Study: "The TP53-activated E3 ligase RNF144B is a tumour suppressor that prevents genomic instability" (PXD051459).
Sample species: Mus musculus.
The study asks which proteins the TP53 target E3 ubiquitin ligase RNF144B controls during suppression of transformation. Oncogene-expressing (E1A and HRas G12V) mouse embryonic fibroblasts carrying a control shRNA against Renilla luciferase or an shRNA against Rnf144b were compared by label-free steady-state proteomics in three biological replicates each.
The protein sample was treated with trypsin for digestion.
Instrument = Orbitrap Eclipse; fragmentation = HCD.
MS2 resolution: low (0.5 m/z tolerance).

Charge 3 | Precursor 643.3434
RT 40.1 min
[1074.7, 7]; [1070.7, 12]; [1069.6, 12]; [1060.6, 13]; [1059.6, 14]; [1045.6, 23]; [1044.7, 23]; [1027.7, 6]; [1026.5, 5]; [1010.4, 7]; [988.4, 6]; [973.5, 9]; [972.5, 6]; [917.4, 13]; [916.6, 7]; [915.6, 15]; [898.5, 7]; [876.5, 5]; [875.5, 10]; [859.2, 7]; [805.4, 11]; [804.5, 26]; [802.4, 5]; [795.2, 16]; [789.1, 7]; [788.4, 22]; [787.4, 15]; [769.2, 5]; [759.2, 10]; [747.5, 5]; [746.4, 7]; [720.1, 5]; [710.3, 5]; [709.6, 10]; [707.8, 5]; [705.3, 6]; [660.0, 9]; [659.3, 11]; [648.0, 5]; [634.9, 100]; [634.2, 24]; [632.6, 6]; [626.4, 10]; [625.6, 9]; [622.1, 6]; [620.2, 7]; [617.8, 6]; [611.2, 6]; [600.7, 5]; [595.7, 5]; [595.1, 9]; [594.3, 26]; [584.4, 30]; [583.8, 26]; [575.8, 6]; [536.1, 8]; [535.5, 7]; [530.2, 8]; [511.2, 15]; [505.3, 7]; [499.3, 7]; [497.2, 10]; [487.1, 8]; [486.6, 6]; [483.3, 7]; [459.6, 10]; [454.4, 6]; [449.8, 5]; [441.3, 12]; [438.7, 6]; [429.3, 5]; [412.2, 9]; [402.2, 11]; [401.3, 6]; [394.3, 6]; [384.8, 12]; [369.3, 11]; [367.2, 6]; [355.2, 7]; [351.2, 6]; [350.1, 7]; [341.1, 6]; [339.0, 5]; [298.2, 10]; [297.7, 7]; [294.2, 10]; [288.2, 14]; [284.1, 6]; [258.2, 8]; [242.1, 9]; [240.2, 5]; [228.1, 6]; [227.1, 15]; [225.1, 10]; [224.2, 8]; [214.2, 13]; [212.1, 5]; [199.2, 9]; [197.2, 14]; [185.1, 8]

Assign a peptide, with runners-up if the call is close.
1) GGPEAVGGHPPPPALPPQPR | 0.98

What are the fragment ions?
ion	m/z
b3	212.1
b4	341.1
b5	412.2
y4	497.2
b6	511.2
y10++	535.5
y11++	583.8
y5	594.3
y14++	709.6
y15++	759.2
y8	875.5
y8 isotope	876.5
y9	972.5
y10	1069.6

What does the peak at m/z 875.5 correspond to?
That peak, m/z 875.5, is y8: the last 8 residues (PALPPQPR), charge 1+.

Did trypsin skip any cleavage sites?
No, none.

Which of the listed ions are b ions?
b3, b4, b5 and b6.